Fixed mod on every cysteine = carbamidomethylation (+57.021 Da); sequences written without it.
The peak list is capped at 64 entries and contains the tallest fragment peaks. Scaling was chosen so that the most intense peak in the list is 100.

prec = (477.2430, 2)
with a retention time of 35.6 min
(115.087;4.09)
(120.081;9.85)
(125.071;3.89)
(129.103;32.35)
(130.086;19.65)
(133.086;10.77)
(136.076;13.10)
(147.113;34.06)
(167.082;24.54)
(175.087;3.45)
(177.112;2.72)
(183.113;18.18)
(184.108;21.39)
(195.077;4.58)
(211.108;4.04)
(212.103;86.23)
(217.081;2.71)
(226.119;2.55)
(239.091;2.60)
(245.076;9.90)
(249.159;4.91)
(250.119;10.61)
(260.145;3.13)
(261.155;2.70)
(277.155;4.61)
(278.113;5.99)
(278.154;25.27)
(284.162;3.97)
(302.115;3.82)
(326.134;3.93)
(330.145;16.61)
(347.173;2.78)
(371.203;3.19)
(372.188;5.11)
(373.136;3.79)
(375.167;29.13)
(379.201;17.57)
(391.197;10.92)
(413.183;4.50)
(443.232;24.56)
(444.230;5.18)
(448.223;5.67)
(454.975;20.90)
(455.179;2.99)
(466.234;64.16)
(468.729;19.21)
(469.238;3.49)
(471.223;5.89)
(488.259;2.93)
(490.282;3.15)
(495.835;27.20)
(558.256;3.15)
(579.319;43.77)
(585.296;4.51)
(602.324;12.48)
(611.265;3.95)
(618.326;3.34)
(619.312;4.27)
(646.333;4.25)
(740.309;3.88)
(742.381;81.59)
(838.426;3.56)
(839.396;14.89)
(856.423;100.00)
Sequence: PNYLSTMK
Certainty: firm, 99%
Calculated monoisotopic mass: 952.4688 Da
Mass error: +2.8 ppm
Intensity explained: 71%
Bonds covered: 7 of 7
Protein: Alpha-1,3-mannosyl-glycoprotein 4-beta-N-acetylglucosaminyltransferase B (MGAT4B, Q9UQ53)
Species: Homo sapiens
Measured neutral mass: 952.471 Da
Interpreted peaks:
129.103  y1-H2O
130.086  y1-NH3
136.076  Imm-Y
147.113  y1
184.108  a2
195.077  b2-NH3
212.103  b2
249.159  internal YL-CO
250.119  internal NY-CO
260.145  y2-H2O
277.155  internal YL
278.113  internal NY
278.154  y2
347.173  a3
375.167  b3
379.201  y3
391.197  internal NYL
448.223  y4-H2O
466.234  y4
468.729  p-NH3²⁺
471.223  b4-NH3
558.256  b5-NH3
579.319  y5
742.381  y6
839.396  y7-NH3
856.423  y7

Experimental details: Sample: Homo sapiens. The protease here was trypsin. For these spectra the fragmentation method was HCD.